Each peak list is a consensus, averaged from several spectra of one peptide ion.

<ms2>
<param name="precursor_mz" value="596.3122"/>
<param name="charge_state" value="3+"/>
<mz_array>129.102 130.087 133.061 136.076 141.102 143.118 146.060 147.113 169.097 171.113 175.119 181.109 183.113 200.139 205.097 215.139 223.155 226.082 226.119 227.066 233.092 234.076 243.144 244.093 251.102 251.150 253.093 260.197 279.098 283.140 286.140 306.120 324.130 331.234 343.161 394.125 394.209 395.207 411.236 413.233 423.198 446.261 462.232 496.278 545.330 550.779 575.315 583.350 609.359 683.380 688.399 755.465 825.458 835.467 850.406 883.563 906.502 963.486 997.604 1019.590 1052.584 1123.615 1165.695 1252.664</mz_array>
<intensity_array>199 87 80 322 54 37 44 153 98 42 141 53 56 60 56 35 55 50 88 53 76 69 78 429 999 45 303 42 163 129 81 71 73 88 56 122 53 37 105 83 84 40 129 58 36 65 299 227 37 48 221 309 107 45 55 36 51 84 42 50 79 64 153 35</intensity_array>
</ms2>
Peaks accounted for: 129.102 y1-H2O, 130.087 y1-NH3, 136.076 imm. Y, 141.102 int(PA-CO), 147.113 y1, 169.097 int(PA), 243.144 int(NK), 251.102 a2, 260.197 y2, 279.098 b2, 283.140 int(PAN), 286.140 int(VDA), 331.234 y3, 394.125 b3, 411.236 int(PANK), 446.261 y4, 496.278 int(PIVDA), 545.330 y5, 583.350 y11²⁺, 609.359 int(PIVDAI), 688.399 y13-H2O²⁺, 755.465 y7, 883.563 y8, 997.604 y9, 1165.695 y11
Putative peptide: N(+0.98)YDQ(+0.98)VPANKPIVDAIK, fairly high, 95%; or N(+0.98)YDQVPAN(+0.98)KPIVDAIK, very low, 5%
Theoretical neutral mass: 1785.9149 Da
Explained intensity: 54%
Bonds covered: 11 of 15
From protein: Leu/Ile/Val-binding protein (livJ, P0AD96)
Location: 274-289
Species: Escherichia coli
Order not shown by the fragments: N1-Y2, Q4-V5, P6-A7, P10-I11

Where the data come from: Taxonomy: Escherichia coli. Peptides were fragmented with HCD.